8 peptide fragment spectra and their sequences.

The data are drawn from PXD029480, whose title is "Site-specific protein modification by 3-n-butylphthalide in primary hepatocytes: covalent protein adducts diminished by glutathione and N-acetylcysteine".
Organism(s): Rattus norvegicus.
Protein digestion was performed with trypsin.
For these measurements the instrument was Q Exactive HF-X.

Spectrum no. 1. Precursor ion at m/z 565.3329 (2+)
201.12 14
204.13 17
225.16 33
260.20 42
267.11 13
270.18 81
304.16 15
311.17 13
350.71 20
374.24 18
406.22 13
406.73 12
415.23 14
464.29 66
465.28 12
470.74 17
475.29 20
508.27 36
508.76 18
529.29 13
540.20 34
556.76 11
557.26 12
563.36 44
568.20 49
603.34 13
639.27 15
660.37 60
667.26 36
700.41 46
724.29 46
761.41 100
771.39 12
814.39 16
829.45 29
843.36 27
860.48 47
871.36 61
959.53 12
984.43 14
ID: VAVVTGGATGIGK
Confidence in the match: high
Ion assignments: y4 at 374.24; y5 at 475.29; y7 at 603.34; y8 at 660.37; y9 at 761.41; y10 at 860.48; b3 at 270.18; y6-NH3 at 529.29

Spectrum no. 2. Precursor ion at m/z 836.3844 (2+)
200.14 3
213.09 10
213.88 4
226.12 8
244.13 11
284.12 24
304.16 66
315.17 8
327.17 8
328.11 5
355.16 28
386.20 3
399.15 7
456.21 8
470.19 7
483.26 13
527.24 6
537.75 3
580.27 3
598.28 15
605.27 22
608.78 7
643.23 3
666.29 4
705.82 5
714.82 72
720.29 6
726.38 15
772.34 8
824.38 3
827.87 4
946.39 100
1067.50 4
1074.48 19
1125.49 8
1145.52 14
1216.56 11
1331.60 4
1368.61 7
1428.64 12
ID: KDPDAAKPEDWDER
Confidence in the match: high
Ion assignments: y2 at 304.16; y4 at 605.27; y5 at 720.29; y7 at 946.39; y8 at 1074.48; y8²⁺ at 537.75; y9 at 1145.52; y10 at 1216.56; y10²⁺ at 608.78; y11 at 1331.60; y11²⁺ at 666.29; y12 at 1428.64; y12²⁺ at 714.82; y13²⁺ at 772.34; b2 at 244.13; b4 at 456.21; b5 at 527.24; b6 at 598.28; b7 at 726.38; b10 at 1067.50; b12 at 1368.61; y12-H2O²⁺ at 705.82; b2-H2O at 226.12; b6-H2O at 580.27; precursor-NH3²⁺ at 827.87; AK internal at 200.14; PDAA internal at 355.16; DPDA internal at 399.15; PDAAK internal at 483.26

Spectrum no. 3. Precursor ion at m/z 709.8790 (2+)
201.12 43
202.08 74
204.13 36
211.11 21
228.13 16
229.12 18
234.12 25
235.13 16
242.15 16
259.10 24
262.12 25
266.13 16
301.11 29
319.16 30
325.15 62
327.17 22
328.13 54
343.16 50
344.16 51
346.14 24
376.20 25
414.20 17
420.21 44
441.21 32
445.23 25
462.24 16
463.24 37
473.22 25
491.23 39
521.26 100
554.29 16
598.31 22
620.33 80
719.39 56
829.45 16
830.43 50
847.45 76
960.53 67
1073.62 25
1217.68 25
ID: NSGSLIQVVTTDGK
Confidence in the match: high
Ion assignments: y3 at 319.16; y4 at 420.21; y5 at 521.26; y6 at 620.33; y7 at 719.39; y8 at 847.45; y9 at 960.53; y10 at 1073.62; y12 at 1217.68; b2 at 202.08; b3 at 259.10; b4 at 346.14; y8-H2O at 829.45; y8-NH3 at 830.43; b4-H2O at 328.13; b5-H2O at 441.21; b6-H2O at 554.29; IQ internal at 242.15

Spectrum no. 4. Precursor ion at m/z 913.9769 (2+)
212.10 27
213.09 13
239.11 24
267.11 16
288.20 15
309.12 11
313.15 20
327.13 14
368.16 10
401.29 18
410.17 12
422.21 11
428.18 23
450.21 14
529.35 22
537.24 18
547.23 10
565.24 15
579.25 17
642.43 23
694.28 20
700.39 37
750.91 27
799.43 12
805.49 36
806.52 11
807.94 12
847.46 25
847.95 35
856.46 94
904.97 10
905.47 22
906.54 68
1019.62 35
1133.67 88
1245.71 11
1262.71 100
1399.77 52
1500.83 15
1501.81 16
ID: DPNTHENLTYLQLLR
Confidence in the match: high
Ion assignments: y2 at 288.20; y3 at 401.29; y4 at 529.35; y5 at 642.43; y6 at 805.49; y7 at 906.54; y8 at 1019.62; y9 at 1133.67; y10 at 1262.71; y11 at 1399.77; y11²⁺ at 700.39; y12 at 1500.83; y12²⁺ at 750.91; y13²⁺ at 807.94; y14²⁺ at 856.46; b2 at 213.09; b3 at 327.13; b4 at 428.18; b5 at 565.24; b6 at 694.28; y13-NH3²⁺ at 799.43; y14-H2O²⁺ at 847.46; y14-NH3²⁺ at 847.95; b3-H2O at 309.12; b4-H2O at 410.17; b5-H2O at 547.23; a5 at 537.24; precursor-H2O²⁺ at 904.97; precursor-NH3²⁺ at 905.47; HE internal at 267.11; PNT internal at 313.15; THE internal at 368.16; PNTH internal at 450.21; PNTHE internal at 579.25

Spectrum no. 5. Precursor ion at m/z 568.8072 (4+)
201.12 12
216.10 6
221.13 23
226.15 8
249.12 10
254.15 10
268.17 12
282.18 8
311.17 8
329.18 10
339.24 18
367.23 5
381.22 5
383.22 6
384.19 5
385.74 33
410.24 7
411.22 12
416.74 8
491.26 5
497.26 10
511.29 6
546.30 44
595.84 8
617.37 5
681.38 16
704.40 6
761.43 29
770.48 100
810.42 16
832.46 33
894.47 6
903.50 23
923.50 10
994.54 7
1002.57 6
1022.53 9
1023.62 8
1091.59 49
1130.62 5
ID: FTGSTEVGHLIQVAAGSSNLKR
Confidence in the match: fairly high
Ion assignments: y5 at 617.37; y6 at 704.40; y7 at 761.43; y7²⁺ at 381.22; y8 at 832.46; y8²⁺ at 416.74; y9 at 903.50; y10 at 1002.57; y11 at 1130.62; b2 at 249.12; a2 at 221.13

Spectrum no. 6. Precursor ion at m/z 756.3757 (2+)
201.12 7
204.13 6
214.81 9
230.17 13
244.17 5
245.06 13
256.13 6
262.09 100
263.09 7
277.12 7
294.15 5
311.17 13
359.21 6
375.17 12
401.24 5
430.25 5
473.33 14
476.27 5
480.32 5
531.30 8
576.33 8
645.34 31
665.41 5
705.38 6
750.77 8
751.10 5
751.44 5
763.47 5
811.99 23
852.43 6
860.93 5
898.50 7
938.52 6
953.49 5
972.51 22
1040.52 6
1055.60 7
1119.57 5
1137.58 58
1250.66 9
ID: NM(ox)LPSTFETQSIK
Confidence in the match: high
Ion assignments: y5 at 576.33; y6 at 705.38; y7 at 852.43; y8 at 953.49; y9 at 1040.52; y10 at 1137.58; y11 at 1250.66; b2 at 262.09; b3 at 375.17; y10-H2O at 1119.57; b2-NH3 at 245.06; b3-CH4SO at 311.17; FE internal at 277.12

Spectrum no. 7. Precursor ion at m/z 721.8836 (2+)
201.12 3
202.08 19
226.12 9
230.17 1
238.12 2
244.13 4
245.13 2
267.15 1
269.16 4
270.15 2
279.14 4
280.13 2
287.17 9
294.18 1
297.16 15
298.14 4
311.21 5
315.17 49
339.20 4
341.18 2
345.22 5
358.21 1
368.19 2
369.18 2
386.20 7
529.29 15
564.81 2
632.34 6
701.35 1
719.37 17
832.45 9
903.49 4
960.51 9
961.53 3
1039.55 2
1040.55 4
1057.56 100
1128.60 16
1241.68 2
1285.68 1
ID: NSLAPGAISGTEGLR
Confidence in the match: high
Ion assignments: y3 at 345.22; y6 at 632.34; y7 at 719.37; y8 at 832.45; y9 at 903.49; y10 at 960.51; y11 at 1057.56; y11²⁺ at 529.29; y12 at 1128.60; y12²⁺ at 564.81; y13 at 1241.68; b2 at 202.08; b3 at 315.17; b4 at 386.20; y7-H2O at 701.35; y11-H2O at 1039.55; y11-NH3 at 1040.55; b3-H2O at 297.16; b3-NH3 at 298.14; b4-H2O at 368.19; b4-NH3 at 369.18; a3 at 287.17; a4 at 358.21; APG internal at 226.12; LAPG internal at 339.20

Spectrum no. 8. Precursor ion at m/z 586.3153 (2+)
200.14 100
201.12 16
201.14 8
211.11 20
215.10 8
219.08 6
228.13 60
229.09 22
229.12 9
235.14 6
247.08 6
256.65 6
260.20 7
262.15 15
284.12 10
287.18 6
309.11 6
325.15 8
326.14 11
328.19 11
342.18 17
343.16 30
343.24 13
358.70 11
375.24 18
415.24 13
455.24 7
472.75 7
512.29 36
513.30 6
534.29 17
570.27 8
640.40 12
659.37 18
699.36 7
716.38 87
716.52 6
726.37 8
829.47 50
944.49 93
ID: NLDLGFHLSR
Confidence in the match: high
Ion assignments: y2 at 262.15; y3 at 375.24; y4 at 512.29; y5 at 659.37; y6 at 716.38; y6²⁺ at 358.70; y7 at 829.47; y7²⁺ at 415.24; y8 at 944.49; y8²⁺ at 472.75; b2 at 228.13; b3 at 343.16; y6-NH3 at 699.36; b2-NH3 at 211.11; b3-H2O at 325.15; b3-NH3 at 326.14; a2 at 200.14; LD internal at 229.12; LGFH internal at 455.24